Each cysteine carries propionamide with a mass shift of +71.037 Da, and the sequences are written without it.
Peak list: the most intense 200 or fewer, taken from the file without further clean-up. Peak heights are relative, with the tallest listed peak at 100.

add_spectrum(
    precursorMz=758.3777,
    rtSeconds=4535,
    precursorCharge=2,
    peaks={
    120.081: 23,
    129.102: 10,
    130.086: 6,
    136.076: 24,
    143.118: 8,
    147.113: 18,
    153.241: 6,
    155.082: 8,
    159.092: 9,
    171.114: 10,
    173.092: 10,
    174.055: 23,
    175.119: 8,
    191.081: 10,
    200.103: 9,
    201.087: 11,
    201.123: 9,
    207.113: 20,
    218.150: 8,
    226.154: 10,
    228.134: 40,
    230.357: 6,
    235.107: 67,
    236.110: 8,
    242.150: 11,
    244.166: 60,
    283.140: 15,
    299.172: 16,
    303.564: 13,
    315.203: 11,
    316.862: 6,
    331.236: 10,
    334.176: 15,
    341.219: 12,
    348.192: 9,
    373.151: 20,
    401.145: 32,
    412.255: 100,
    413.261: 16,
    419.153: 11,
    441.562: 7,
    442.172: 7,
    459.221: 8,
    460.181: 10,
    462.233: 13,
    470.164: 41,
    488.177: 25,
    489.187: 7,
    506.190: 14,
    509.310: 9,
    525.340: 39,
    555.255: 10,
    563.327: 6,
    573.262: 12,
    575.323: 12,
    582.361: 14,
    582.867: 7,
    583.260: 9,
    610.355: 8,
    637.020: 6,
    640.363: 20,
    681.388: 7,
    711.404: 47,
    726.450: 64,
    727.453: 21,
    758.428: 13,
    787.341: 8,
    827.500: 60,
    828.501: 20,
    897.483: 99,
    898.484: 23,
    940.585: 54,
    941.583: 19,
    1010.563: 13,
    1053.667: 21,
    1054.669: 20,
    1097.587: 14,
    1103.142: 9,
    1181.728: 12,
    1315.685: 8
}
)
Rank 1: EAW(+31.99)SIWADIPAPK - 90%
Modified residues: dioxidation on W3
Elemental formula: C71H102N16O21
Precursor error: +0.2 ppm
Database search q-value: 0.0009
Source protein: Alpha-aminoadipic semialdehyde dehydrogenase (ALDH7A1, A0A3S5ZP98)
Protein positions: 97-109
Organism: Bos taurus
Measured neutral mass: 1514.741 Da
Order not shown by the fragments: E1-A2
Interpreted peaks: 129.102 is y1-18, 130.086 is y1-17, 147.113 is y1, 159.092 is imm(W), 173.092 is a2, 201.087 is b2, 201.123 is int. SI, 226.154 is y2-18, 244.166 is y2, 315.203 is y3, 373.151 is int. WAD, 401.145 is b3-18, 412.255 is y4, 413.261 is y4 isotope, 419.153 is b3, 488.177 is b4-18, 506.190 is b4, 525.340 is y5, 640.363 is y6, 711.404 is y7, 787.341 is b6-18, 897.483 is y8, 898.484 is y8 isotope, 1010.563 is y9

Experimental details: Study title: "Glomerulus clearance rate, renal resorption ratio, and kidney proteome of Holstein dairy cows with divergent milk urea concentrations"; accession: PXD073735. The origin of the sample is Bos taurus. Cleaved with trypsin. MS used: Q Exactive HF.